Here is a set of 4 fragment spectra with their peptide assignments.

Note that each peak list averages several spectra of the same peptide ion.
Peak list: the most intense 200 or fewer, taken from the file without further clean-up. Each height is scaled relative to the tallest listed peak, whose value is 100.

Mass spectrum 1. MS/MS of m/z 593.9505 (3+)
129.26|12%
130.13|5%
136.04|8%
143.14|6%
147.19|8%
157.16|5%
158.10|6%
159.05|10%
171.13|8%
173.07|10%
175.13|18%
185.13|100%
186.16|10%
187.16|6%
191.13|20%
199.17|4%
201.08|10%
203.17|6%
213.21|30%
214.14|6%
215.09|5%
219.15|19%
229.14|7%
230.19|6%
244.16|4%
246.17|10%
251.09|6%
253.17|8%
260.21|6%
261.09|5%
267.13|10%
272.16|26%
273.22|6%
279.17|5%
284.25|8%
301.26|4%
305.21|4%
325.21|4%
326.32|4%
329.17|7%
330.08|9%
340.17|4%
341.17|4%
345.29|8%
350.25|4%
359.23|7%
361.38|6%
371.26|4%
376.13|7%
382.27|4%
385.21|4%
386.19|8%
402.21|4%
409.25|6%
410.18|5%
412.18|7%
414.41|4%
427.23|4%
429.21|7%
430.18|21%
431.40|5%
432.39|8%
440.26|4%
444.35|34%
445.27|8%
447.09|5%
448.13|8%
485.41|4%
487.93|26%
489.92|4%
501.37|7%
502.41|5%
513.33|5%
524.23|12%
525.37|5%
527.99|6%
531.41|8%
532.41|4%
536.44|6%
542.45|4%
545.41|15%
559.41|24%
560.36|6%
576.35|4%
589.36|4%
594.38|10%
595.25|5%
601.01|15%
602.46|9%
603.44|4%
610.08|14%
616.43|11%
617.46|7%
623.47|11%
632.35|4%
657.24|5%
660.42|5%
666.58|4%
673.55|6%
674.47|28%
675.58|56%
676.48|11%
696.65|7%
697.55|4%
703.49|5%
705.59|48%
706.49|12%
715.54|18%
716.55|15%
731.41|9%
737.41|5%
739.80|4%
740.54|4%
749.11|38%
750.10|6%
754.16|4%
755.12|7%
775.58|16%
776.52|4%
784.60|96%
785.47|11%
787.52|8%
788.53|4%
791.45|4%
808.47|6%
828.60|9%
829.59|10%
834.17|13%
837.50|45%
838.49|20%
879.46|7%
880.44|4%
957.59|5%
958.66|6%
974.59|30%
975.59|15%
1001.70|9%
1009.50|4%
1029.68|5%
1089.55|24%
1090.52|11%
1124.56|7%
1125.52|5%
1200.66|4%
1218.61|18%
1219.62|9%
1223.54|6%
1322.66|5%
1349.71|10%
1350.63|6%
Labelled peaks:
  175.13 y1
  246.17 y2
  345.29 y3
  444.35 y4
  559.41 y5
  674.47 y6
  837.50 y7
  974.59 y8
  487.93 y8^2
  1089.55 y9
  1218.61 y10
  610.08 y10^2
  1349.71 y11
  675.58 y11^2
  749.11 y12^2
  784.60 y13^2
  834.17 y14^2
  213.21 b2
  284.25 b3
  157.16 y1-18
  601.01 y10-18^2
  775.58 y13-18^2
  602.46 b10-18^2
  185.13 a2
  445.27 y4+i
  560.36 y5+i
  838.49 y7+i
  975.59 y8+i
  1090.52 y9+i
  1219.62 y10+i
  1350.63 y11+i
Likeliest peptide: LVAFMEDHYDDVVAR (0.99)
Chemical formula: C79H118N20O25S; Residues the ladder does not order: none

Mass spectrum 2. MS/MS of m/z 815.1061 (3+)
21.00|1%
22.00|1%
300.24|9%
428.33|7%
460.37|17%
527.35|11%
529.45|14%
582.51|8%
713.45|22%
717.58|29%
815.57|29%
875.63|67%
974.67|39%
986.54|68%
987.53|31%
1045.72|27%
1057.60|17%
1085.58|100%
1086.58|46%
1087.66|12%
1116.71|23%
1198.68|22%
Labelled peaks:
  460.37 y4
  717.58 y7
  875.63 y9
  974.67 y10
  1045.72 y11
  1116.71 y12
  527.35 b5
  713.45 b7
  986.54 b10
  1085.58 b11
  1198.68 b12
  529.45 y5-18
  1057.60 a11
  987.53 b10+i
  1086.58 b11+i
Likeliest peptide: RAADLADESGVIEAAVSAAVSILSK (0.90)
Chemical formula: C104H179N29O38; Residues the ladder does not order: R1-L5, A6-D7, E8-G10, S17-A18, A19-S21, I22-K25

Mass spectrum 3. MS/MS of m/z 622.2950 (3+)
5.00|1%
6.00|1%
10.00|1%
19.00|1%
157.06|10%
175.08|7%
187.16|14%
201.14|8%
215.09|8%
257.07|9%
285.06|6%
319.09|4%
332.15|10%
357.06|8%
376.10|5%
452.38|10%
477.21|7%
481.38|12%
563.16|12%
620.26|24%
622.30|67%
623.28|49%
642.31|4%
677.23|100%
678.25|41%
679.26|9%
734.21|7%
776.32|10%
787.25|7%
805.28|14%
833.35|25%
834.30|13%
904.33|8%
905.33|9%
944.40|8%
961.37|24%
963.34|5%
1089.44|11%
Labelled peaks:
  332.15 y3
  563.16 y6
  620.26 y7
  677.23 y8
  776.32 y9
  833.35 y10
  734.21 b7
  805.28 b8
  1089.44 b12
  257.07 y2-18
  201.14 y4-18^2
  944.40 y12-17
  481.38 y12^2 or b10^2
  904.33 b9 or y11
  961.37 y12 or b10
  678.25 y8+i
  834.30 y10+i
Likeliest peptide: MVGESTEAVGAGVGGGSSGQK (0.99)
Chemical formula: C74H125N23O31S; Residues the ladder does not order: M1-E7, V9-A11, G16-S18, G19-K21

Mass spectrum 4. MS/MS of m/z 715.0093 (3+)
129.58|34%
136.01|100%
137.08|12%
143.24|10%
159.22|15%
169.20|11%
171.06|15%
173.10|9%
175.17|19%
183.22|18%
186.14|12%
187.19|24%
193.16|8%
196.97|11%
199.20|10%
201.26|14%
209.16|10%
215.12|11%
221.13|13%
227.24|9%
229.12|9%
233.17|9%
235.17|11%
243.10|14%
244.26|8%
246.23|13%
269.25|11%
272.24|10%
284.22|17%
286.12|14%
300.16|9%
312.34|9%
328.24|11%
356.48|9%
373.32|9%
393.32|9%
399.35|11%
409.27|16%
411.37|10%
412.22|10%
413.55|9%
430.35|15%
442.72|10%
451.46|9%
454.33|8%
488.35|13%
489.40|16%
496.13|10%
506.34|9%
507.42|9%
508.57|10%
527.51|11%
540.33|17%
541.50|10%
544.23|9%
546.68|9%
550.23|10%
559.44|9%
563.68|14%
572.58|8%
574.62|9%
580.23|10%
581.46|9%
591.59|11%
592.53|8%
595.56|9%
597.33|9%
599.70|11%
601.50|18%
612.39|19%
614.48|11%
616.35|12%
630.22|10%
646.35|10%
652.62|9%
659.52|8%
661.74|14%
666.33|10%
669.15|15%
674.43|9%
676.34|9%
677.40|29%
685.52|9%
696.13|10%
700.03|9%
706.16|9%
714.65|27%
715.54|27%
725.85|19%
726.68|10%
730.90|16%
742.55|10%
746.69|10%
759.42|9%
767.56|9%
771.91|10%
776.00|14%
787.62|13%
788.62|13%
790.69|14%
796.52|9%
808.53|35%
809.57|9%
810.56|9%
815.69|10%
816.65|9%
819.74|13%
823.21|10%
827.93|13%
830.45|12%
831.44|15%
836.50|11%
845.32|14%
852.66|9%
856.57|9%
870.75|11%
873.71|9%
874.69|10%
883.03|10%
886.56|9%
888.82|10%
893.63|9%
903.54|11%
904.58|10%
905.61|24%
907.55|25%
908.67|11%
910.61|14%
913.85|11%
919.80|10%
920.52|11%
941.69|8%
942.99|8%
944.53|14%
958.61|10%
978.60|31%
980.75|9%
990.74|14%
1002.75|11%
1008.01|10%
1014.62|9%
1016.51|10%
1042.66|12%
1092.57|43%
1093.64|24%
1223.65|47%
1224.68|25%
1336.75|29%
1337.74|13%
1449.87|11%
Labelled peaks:
  175.17 y1
  246.23 y2
  409.27 y3
  540.33 y4
  677.40 y5
  808.53 y6
  907.55 y7
  978.60 y8
  1092.57 y9
  1223.65 y10
  612.39 y10^2
  1336.75 y11
  1449.87 y12
  776.00 y13^2
  819.74 y14^2
  905.61 y16^2
  506.34 b5
  920.52 b9
  373.32 b4-18
  676.34 b7-18
  143.24 a2
  136.01 imm. Y
  809.57 y6+i
  908.67 y7+i
  1093.64 y9+i
  1224.68 y10+i
  1337.74 y11+i
Likeliest peptide: LGYGDSTLIMNAVMHMYAR (0.99)
Chemical formula: C93H147N25O27S3; Residues the ladder does not order: L1-Y3, G4-D5

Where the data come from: Source species: Zea mays. Fragmentation mode: HCD. MS2 resolution: low (0.5 m/z tolerance).